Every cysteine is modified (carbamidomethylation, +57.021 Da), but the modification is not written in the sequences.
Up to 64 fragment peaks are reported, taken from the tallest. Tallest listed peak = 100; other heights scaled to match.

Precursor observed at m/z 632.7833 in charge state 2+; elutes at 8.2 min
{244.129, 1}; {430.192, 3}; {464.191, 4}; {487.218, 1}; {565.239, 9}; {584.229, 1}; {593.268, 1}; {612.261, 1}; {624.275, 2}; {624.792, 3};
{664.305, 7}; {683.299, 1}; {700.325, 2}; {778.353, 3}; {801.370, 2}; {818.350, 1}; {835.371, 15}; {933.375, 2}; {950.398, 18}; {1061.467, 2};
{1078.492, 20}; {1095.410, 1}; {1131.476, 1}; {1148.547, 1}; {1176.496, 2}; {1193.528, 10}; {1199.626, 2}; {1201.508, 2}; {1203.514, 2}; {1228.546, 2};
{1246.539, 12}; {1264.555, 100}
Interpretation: ADKDGNVTCER, almost certain, 99%
Formula: C48H81N17O21S; Monoisotopic mass: 1263.5514 Da; Error: +0.5 ppm; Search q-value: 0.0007; Protein match: Fascin (Fscn1, Q61553); Protein positions: 72-82; Protein's organism: Mus musculus
Annotation: 244.129 = int(DK) | 430.192 = b4 | 464.191 = y3 | 487.218 = b5 | 565.239 = y4 | 584.229 = b6-17 | 664.305 = y5 | 683.299 = b7-17 | 700.325 = b7 | 778.353 = y6 | 801.370 = b8 | 818.350 = y7-17 | 835.371 = y7 | 933.375 = y8-17 | 950.398 = y8 | 1061.467 = y9-17 | 1078.492 = y9 | 1176.496 = y10-17 | 1193.528 = y10 | 1264.555 = precursor

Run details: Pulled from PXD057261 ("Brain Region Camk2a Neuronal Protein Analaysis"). The sample was obtained from Mus musculus. Sample details: extract: BONCAT-labelled protein enrichment (DBCO beads). Protease: trypsin. Measured on timsTOF Pro.